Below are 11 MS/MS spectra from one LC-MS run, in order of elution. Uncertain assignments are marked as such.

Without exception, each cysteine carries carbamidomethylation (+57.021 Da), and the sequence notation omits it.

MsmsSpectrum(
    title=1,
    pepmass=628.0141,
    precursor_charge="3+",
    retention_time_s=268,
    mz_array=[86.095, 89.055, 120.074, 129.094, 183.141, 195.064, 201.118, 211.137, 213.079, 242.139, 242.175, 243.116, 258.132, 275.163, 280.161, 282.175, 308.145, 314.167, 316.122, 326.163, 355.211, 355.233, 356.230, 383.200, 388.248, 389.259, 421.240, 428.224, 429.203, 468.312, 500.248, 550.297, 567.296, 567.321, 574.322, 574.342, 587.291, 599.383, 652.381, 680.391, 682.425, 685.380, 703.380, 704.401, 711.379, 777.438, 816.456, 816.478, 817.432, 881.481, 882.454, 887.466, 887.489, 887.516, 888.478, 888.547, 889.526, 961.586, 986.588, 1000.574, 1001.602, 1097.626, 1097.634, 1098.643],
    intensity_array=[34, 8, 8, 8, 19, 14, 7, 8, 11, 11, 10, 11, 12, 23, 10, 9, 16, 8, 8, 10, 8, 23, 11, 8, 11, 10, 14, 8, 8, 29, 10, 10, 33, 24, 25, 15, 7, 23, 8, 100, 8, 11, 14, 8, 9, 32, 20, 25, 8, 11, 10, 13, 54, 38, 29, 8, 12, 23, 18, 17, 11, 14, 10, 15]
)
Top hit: unassigned

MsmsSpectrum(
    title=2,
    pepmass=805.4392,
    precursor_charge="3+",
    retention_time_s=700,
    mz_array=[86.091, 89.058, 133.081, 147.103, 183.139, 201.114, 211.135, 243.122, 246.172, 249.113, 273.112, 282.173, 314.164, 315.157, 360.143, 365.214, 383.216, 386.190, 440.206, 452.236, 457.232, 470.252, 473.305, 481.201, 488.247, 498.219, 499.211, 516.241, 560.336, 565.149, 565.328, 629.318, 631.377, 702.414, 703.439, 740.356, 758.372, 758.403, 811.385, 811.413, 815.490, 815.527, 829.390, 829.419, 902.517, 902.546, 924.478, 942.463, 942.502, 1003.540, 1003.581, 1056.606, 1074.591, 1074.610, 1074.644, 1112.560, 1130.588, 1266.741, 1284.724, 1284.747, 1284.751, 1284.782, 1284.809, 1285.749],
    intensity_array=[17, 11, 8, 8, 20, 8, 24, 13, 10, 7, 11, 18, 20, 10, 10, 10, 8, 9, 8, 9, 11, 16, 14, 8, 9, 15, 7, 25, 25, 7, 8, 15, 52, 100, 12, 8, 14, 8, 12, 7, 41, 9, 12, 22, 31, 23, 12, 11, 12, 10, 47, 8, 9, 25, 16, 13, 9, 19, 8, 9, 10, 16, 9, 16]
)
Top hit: SSGQGVIEALSTPLATSLAASNLVK (prob. 0.99)
Modifications: none
Precursor error: -4.4 ppm
Order not shown by the fragments: S1-V6, S11-T12, P13-L14, N22-K25
Fragment matches:
- y4, 473.305
- y5, 560.336
- y6, 631.377
- y7, 702.414
- y8, 815.490
- y9, 902.517
- y10, 1003.581
- y11, 1074.610
- y13, 1284.751
- b6, 516.241
- b7, 629.318
- b8, 758.372
- b9, 829.419
- b10, 942.502
- b12, 1130.588
- y11-H2O, 1056.606
- y13-H2O, 1266.741
- b6-NH3, 499.211
- b8-H2O, 740.356
- b9-H2O, 811.385
- b10-H2O, 924.478
- b12-H2O, 1112.560
- a6, 488.247
- y13 iso1, 1285.749

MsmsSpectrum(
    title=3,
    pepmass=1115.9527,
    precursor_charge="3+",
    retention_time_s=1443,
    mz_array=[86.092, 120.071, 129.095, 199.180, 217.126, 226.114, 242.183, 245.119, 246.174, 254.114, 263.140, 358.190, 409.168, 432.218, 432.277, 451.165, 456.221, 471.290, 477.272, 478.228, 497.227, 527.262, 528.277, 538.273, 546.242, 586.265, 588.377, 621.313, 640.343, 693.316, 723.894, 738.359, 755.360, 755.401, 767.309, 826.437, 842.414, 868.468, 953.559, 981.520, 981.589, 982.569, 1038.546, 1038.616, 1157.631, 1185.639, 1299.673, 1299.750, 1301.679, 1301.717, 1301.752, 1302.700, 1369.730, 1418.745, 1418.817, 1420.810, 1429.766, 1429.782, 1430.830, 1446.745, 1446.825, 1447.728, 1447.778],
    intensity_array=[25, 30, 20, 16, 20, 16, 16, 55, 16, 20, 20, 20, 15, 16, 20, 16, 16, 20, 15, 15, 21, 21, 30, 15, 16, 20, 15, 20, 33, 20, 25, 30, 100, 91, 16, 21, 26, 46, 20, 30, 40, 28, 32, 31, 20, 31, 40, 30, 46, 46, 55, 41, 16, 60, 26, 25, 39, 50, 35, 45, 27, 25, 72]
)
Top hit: NRANALDLIGFNFPFIIKPNSAGSSLGVSVVK (prob. 0.90)
Modifications: none
Precursor error: +3.5 ppm
Protein: D-alanine--D-alanine ligase (ddl, A0AB37V203)
Order not shown by the fragments: N1-A5, D7-L8, I9-F11, P14-I17, P19-L26, G27-V28, S29-K32
Fragment matches:
- y4, 432.277
- y6, 588.377
- y14, 1301.717
- y15, 1429.782
- b5, 527.262
- b6, 640.343
- b8, 868.468
- b11, 1185.639
- b12, 1299.673
- b13, 1446.745
- b7-NH3, 738.359
- a11, 1157.631
- a13, 1418.745

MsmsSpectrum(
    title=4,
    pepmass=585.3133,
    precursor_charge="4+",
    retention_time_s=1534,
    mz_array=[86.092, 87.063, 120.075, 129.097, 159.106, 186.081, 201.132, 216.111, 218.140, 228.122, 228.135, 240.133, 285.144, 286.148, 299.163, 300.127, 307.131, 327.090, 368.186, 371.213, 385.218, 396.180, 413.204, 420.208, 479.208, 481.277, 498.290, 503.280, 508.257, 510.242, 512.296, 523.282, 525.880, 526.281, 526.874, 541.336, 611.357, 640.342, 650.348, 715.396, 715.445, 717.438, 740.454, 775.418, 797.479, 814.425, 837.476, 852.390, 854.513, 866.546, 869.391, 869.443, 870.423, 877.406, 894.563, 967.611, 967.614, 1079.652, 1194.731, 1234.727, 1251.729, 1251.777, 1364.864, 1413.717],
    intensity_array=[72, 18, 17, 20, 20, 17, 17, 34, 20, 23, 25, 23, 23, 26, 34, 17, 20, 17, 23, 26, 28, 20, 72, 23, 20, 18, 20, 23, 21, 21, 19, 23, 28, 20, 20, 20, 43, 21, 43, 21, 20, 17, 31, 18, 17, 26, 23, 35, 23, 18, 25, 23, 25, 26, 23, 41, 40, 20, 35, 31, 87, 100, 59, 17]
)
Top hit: unassigned

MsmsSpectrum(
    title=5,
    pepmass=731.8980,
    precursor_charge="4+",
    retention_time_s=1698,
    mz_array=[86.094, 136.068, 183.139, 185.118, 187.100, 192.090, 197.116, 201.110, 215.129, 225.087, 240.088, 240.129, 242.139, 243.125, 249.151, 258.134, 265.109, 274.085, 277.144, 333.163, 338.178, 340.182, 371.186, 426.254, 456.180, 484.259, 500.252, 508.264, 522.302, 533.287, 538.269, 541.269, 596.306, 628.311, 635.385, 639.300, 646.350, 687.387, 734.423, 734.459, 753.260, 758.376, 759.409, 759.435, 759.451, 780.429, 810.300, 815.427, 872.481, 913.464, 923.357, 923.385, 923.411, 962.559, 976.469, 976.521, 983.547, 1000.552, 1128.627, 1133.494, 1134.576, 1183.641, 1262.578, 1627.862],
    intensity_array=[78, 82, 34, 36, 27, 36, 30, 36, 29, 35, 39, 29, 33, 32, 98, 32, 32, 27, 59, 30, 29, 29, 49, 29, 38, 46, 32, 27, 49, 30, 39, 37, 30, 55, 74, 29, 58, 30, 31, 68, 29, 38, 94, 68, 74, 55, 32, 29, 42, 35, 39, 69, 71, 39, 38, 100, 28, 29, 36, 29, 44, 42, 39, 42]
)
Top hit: unknown

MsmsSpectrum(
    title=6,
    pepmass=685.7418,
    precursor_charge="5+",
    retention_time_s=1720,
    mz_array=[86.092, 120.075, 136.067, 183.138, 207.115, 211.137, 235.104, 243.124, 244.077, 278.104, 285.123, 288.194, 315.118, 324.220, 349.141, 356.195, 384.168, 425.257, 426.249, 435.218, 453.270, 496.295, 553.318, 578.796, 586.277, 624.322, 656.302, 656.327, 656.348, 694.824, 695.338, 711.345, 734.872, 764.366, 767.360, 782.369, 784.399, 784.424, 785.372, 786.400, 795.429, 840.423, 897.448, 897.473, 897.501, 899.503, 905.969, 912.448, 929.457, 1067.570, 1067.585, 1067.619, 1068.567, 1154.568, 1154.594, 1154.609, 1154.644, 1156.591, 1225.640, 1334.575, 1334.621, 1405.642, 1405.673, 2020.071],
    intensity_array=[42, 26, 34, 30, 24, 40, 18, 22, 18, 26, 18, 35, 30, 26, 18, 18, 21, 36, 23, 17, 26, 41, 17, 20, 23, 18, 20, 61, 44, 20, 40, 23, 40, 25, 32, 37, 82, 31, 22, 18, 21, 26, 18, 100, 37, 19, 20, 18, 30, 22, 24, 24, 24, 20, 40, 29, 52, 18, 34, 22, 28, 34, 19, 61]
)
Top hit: APHFLESFQNYAPLLEVNEASGLLQCAHLR (prob. 0.99)
Modifications: only the fixed ones
Precursor error: -9.0 ppm
Order not shown by the fragments: A1-E6, Q9-N10, P13-V17, N18-E19, G22-L23, H28-R30
Fragment matches:
- y3, 425.257
- y4, 496.295
- y5, 656.327
- y6, 784.399
- y7, 897.473
- y9, 1067.585
- y10, 1154.609
- y11, 1225.640
- y13++, 734.872
- y18, 2020.071
- b6, 695.338
- b7, 782.369
- b8, 929.457
- b10++, 586.277
- b11, 1334.621
- b12, 1405.642
- y6-NH3, 767.360
- y15-NH3++, 840.423
- b4-H2O, 435.218
- b7-H2O, 764.366
- b12-NH3++, 694.824
- int. PLLE, 453.270
- int. PHFLES, 711.345

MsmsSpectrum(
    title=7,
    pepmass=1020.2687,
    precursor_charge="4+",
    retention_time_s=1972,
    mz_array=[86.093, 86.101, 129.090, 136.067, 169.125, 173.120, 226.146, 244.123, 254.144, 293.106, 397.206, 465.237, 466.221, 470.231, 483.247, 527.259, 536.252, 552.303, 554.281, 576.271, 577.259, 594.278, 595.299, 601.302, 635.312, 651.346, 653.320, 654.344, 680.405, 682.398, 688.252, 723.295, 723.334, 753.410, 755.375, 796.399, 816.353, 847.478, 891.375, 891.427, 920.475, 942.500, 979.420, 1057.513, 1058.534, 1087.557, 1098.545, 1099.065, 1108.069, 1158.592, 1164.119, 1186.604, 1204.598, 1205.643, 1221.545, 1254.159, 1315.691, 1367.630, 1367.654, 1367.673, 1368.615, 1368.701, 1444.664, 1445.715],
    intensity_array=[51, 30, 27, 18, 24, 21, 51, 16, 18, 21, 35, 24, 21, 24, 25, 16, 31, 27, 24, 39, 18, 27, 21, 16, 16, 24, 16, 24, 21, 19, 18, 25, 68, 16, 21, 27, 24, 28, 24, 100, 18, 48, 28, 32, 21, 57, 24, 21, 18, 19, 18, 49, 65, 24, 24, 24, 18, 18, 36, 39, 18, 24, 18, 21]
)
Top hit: (-17.03)-QEPKQEPAPVVEEKPAVESGTIIASIYFDFDKYEIK (prob. 0.90)
Modifications: cyclisation to pyroglutamate on the N-terminus
Precursor error: -1.3 ppm
Order not shown by the fragments: Q1-K4, P7-A8, P9-V10, E12-V17, E18-I26, F30-D31, Y33-K36
Fragment matches:
- y4, 552.303
- y5, 680.405
- y7, 942.500
- y8, 1057.513
- y9, 1204.598
- y10, 1367.654
- b4, 466.221
- b5, 594.278
- b6, 723.334
- b8, 891.427
- b10, 1087.557
- b11, 1186.604
- b17++, 920.475
- b5-H2O, 576.271
- b5-NH3, 577.259
- b21-H2O++, 1098.545
- int. PAVE, 397.206
- int. PVVEE, 554.281
- int. PKQEPA, 651.346

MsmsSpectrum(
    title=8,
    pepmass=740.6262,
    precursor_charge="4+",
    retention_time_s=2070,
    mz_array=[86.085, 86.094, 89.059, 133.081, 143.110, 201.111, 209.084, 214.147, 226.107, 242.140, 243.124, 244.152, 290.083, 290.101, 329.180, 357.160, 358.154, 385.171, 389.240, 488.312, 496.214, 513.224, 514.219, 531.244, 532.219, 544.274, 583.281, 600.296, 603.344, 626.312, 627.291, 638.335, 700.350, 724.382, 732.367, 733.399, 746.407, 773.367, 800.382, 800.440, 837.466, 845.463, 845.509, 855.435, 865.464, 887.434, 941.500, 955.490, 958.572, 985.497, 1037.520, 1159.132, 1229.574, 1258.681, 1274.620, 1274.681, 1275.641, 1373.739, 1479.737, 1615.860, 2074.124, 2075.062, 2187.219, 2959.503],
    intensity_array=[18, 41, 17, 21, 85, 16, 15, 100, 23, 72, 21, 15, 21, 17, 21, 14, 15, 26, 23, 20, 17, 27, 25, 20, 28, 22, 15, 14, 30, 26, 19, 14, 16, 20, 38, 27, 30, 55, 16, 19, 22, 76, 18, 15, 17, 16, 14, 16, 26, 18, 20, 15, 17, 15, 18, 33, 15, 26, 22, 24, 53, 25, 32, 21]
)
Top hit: unassigned

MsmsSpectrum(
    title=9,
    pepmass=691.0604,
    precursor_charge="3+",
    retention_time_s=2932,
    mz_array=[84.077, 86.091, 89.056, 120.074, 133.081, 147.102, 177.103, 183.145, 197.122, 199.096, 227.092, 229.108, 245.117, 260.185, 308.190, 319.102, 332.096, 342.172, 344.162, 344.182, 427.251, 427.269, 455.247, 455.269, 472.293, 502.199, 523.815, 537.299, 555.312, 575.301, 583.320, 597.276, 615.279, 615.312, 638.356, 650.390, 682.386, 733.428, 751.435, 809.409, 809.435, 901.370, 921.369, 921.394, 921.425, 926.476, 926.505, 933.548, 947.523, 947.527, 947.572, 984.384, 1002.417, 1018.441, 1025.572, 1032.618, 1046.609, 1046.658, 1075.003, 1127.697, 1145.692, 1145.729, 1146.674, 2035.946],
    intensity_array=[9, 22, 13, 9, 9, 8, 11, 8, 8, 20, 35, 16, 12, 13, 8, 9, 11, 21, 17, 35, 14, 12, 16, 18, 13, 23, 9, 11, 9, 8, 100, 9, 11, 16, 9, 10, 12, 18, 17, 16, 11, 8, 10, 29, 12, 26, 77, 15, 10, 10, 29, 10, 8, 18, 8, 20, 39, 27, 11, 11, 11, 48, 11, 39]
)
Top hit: unassigned

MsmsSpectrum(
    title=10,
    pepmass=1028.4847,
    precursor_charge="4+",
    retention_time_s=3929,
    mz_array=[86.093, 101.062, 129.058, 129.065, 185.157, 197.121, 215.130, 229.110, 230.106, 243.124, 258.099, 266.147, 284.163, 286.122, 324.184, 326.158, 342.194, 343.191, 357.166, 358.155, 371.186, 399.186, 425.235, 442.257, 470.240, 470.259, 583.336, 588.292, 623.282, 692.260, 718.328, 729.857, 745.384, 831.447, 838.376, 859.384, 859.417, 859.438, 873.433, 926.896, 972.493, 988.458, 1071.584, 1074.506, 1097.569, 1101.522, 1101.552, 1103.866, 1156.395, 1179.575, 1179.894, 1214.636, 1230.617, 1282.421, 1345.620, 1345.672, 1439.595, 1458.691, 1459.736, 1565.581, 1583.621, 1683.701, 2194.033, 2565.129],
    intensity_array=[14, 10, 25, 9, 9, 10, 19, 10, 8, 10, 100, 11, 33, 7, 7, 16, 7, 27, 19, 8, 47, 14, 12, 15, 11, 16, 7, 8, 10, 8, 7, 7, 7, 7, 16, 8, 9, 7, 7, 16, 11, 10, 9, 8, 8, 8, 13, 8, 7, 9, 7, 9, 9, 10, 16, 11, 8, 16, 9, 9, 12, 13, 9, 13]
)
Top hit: unidentified

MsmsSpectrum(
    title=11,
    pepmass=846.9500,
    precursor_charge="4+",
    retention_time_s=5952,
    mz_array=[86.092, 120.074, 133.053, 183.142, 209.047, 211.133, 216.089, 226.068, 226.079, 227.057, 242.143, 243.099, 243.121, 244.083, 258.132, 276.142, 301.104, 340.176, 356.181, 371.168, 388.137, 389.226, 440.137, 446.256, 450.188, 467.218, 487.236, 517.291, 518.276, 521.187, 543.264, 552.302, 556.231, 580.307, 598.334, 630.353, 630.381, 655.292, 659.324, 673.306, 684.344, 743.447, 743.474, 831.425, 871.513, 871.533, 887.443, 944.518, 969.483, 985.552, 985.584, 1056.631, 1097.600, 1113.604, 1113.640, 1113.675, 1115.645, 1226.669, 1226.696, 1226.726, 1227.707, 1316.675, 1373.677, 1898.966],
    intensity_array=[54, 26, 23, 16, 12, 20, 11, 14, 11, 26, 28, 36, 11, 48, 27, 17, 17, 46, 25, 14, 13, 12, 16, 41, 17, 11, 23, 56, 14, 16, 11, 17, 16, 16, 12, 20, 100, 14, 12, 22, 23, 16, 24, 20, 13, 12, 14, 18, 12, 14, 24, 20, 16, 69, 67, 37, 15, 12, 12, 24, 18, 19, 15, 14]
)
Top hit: no confident match

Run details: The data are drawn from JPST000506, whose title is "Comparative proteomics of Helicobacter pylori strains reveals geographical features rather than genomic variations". Sample details: organism: Helicobacter pylori. Cleaved with trypsin.